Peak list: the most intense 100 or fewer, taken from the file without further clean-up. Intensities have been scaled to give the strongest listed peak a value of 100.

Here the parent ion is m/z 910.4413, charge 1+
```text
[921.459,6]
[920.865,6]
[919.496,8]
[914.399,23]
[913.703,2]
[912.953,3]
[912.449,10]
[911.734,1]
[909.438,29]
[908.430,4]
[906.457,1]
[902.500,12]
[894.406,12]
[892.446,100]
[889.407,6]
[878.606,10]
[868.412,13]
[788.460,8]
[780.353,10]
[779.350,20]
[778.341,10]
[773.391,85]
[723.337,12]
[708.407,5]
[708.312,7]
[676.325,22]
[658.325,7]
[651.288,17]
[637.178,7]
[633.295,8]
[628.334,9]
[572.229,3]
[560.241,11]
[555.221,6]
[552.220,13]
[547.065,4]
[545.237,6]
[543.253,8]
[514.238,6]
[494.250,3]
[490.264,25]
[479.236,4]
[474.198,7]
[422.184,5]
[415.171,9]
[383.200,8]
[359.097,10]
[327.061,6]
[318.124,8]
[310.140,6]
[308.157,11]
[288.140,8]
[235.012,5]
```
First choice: HPGEMVGAL - almost certain, 99%
PTMs: none
Chemical formula: C39H63N11O12S
Calculated mass: 909.4378 Da
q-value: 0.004
Organism: Homo sapiens
Neutral mass: 909.434 Da
Residues whose order the peaks leave open: G3-E4
Peak identities: 892.446 [precursor-H2O]; 773.391 [y8]; 490.264 [y5]; 676.325 [y7]; 779.350 [b8]; 651.288 [b6]; 552.220 [b5]; 780.353 [b8 isotope]; 633.295 [b6-H2O]; 288.140 [MVG internal]; 708.312 [b7]; 658.325 [y7-H2O]; 514.238 [PGEMV internal]

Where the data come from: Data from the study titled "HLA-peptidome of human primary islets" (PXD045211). Sample organism: Homo sapiens. Islets lysed by bead beating in IGEPAL buffer; HLA-I complexes immunoprecipitated with W6/32 beads, peptides acid-eluted, 5 kDa filtered, C18 cleaned; nanoElute Aurora C18 60 min gradient on timsTOF SCP, DDA-PASEF. Sample details: material: pancreatic islets; clinical group: non-diabetic donor; treatment: none (untreated); extract: HLA class I-bound peptides (W6/32 immunoprecipitation). No protease was added before measurement. Analysis was carried out on timsTOF SCP.